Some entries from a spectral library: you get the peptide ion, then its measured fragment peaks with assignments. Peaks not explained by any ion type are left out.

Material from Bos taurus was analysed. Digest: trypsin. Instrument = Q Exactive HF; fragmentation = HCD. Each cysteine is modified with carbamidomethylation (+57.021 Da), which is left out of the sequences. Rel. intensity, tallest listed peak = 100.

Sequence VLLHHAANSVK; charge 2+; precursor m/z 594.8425
110.071 70 immonium H
129.102 62 y1-H2O
130.086 26 y1-NH3
147.113 71 y1
185.165 49 a2
213.160 48 b2
428.744 14 b8++
432.227 51 y8++
463.246 19 b9-H2O++
472.257 28 b9++
488.770 30 y9++
589.326 53 y6
671.394 12 b6
726.387 100 y7
863.443 46 y8
925.502 25 b9-H2O
943.503 19 b9
976.523 26 y9
Estimated confidence: very strong, 99%

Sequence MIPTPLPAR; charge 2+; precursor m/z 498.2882
158.092 4 y1-NH3
175.119 36 y1
217.137 60 a2
245.132 10 b2
277.176 23 y5++
296.158 4 int(PTP)
326.181 7 y3-NH3
343.209 19 y3
376.226 7 y7++
553.344 100 y5
654.394 13 y6
733.432 7 y7-H2O
751.444 68 y7
Estimated confidence: very strong, 99%

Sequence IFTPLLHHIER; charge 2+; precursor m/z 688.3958
110.071 28 immonium H
120.081 36 immonium F
158.091 18 y1-NH3
175.119 100 y1
233.164 45 a2
261.160 34 b2
344.192 12 b3-H2O
362.202 17 b3
417.248 10 y3
507.796 61 y8++
549.309 11 y9-H2O++
554.301 37 y4
558.321 20 y9++
631.851 13 y10++
691.365 52 y5
804.454 35 y6
917.535 11 y7
1014.580 86 y8
1115.644 39 y9
Estimated confidence: very strong, 99%